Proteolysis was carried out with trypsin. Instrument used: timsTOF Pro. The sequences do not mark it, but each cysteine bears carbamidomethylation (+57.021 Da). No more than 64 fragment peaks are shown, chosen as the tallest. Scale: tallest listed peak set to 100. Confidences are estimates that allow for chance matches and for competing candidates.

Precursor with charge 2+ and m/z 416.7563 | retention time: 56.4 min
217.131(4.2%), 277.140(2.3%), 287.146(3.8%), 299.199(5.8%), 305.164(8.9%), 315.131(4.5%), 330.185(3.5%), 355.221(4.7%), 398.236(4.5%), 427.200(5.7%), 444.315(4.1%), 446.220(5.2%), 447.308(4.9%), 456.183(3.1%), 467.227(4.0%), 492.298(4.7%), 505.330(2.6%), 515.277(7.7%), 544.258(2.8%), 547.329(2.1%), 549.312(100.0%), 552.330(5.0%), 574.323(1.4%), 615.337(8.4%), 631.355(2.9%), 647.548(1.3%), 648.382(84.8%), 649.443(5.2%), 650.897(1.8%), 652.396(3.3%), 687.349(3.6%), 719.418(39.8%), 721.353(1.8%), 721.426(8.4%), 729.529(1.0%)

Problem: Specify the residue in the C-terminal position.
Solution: Arginine, symbol R.

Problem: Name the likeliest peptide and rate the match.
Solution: IAVGGIFR
Conf.: 99%

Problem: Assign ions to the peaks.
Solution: 549.312 = y5, 648.382 = y6, 719.418 = y7, 305.164 = y2-NH3, 398.236 = b5, 631.355 = y6-NH3